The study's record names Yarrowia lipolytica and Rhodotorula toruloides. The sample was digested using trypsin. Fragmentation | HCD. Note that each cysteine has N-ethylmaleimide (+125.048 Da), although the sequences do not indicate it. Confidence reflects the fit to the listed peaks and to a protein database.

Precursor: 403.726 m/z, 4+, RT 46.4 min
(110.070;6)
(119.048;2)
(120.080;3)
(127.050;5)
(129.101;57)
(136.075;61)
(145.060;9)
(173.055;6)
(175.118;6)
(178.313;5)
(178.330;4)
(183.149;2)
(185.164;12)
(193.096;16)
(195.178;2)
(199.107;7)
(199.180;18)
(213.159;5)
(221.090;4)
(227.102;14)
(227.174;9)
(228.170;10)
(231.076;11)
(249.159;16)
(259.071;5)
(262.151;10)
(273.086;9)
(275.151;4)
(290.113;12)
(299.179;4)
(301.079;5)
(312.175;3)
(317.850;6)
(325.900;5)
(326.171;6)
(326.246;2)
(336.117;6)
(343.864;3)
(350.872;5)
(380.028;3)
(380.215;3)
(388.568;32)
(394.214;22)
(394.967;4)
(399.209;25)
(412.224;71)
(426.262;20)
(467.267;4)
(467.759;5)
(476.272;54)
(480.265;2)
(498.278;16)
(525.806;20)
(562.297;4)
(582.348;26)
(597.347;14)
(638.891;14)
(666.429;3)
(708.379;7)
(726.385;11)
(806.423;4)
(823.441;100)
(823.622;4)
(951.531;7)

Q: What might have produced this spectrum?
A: DGYIIVKPEVVHSR 0.99

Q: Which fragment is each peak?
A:
110.070,imm(H)
136.075,imm(Y)
145.060,a2
173.055,b2
175.118,y1
185.164,int. IV-CO
193.096,int. GY-CO
199.107,int. PE-CO
199.180,int. II-CO
213.159,int. IV
221.090,int. GY
227.102,int. PE
227.174,int. II
228.170,int. VK
262.151,y2
275.151,y7^3
299.179,y5^2
317.850,y8^3
326.171,int. PEV
326.246,int. IIV
336.117,b3
350.872,y9^3
388.568,y10^3
399.209,y3
412.224,y7^2
426.262,y11^3
467.267,y8-H2O^2
467.759,y8-NH3^2
476.272,y8^2
480.265,y4-H2O
498.278,y4
525.806,y9^2
562.297,int. PEVVH
582.348,y10^2
597.347,y5
638.891,y11^2
708.379,y6-H2O
726.385,y6
823.441,y7
951.531,y8

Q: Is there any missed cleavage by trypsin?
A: No, none.

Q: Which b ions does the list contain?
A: b2 and b3.

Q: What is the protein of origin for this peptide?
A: 60S ribosomal protein l19 (Rt10032_c01g0106, A0A511K6X1, Rhodotorula toruloides), residues 47 to 60; it is shared, with other genes numbering 2.

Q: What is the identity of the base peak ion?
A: Ion y7 is the peak at m/z 823.441: the last 7 residues (PEVVHSR), charge 1+.